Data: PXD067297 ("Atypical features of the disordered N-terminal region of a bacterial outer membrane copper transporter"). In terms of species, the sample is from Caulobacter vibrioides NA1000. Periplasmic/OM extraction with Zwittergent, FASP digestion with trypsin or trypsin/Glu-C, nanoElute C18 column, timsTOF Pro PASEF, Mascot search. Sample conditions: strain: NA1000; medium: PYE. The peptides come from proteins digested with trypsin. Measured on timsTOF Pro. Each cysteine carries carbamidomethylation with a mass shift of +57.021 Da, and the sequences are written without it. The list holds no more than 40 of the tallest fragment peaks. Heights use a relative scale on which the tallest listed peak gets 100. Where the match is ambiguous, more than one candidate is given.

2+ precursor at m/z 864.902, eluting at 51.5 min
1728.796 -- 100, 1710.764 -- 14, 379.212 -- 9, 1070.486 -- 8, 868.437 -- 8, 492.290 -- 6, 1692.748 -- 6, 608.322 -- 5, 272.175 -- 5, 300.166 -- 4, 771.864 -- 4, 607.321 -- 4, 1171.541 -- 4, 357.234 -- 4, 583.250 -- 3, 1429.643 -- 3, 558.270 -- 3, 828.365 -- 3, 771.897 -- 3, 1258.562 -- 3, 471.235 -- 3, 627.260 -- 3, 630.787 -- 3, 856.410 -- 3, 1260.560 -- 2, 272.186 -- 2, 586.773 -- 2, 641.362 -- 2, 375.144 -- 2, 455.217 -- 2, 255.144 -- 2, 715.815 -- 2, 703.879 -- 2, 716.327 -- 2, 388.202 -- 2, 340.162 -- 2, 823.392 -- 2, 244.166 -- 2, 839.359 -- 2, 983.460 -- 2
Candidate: WLGNSTSDNFDLFGR, almost certain
Modified residues: none
Chemical formula: C77H109N21O25
Measured neutral mass: 1727.789 Da
Order taken from the database: G3-N4, N9-F10, F13-R15
Fragment annotation: prec at 1728.796, y3 at 379.212, y9 at 1070.486, y7 at 868.437, y4 at 492.290, a2 at 272.175, b2 at 300.166, y14²⁺ at 771.864, y5 at 607.321, y10 at 1171.541, y13 at 1429.643, b5 at 558.270, y11 at 1258.562, b4 at 471.235, y8 at 983.460